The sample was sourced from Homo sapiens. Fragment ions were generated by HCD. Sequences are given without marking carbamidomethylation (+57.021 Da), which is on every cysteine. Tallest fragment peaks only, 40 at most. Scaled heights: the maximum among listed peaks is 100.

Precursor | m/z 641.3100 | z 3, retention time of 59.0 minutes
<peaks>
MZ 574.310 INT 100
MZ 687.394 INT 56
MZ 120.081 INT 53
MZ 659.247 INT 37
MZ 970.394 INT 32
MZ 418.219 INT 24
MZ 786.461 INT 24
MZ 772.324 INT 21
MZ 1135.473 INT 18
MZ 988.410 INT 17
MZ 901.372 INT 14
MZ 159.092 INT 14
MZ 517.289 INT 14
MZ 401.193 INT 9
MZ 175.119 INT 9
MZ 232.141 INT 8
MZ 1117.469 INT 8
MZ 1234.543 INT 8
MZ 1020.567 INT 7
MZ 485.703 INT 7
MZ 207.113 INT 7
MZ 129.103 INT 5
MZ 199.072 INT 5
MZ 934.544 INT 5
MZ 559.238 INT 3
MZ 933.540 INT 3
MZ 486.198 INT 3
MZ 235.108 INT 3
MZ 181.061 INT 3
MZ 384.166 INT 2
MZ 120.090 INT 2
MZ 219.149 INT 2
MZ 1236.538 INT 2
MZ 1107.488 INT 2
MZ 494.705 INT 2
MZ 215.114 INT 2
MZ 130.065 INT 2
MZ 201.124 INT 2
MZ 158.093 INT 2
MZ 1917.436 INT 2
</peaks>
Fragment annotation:
- 175.119: y1
- 232.141: y2
- 418.219: y3
- 517.289: y4
- 574.310: y5
- 687.394: y6
- 786.461: y7
- 933.540: y8
- 1020.567: y9
- 158.093: y1-17
- 215.114: y2-17
- 401.193: y3-17
- 207.113: int. SF-28
- 235.108: int. SF
- 120.081: imm. F
- 159.092: imm. W
Match: [Acetyl]-VNECDIESFVLGVWGR
Posterior probability: 0.99
Modifications: acetylation on the N-terminus
Monoisotopic mass: 1920.9040 Da
Intensity explained: 62%
Backbone bonds with an ion: 9 of 15